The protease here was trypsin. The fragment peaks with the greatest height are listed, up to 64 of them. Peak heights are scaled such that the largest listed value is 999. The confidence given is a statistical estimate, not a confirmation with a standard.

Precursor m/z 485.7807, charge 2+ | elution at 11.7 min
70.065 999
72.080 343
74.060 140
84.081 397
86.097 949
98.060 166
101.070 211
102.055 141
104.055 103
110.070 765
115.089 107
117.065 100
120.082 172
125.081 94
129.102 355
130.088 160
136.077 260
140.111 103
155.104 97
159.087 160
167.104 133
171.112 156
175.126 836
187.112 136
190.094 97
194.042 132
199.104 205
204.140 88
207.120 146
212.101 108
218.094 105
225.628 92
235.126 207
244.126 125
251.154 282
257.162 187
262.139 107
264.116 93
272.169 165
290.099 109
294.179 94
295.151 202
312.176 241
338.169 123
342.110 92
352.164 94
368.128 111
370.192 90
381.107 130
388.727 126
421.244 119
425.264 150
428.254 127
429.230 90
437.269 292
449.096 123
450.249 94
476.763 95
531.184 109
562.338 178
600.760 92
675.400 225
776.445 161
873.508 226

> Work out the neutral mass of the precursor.
969.547 Da, i.e. (m/z − 1.00728) × 2.

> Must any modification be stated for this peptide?
Modifications to report: none.

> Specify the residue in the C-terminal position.
Arginine, i.e. R.

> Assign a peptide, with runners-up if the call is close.
PPTLHIHR
Est. probability: 0.99

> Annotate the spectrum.
312.176  y2
425.264  y3
562.338  y4
675.400  y5
776.445  y6
388.727  y6 2+
873.508  y7
437.269  y7 2+
295.151  y2-NH3
428.254  y7-H2O 2+
476.763  p-H2O 2+
70.065  immonium P
74.060  immonium T
86.097  immonium L/I
110.070  immonium H

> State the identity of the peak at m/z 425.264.
m/z 425.264 corresponds to y3, i.e. the last 3 residues (IHR), charge 1+.

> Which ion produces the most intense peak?
That peak, m/z 70.065, is immonium P: the immonium ion of proline.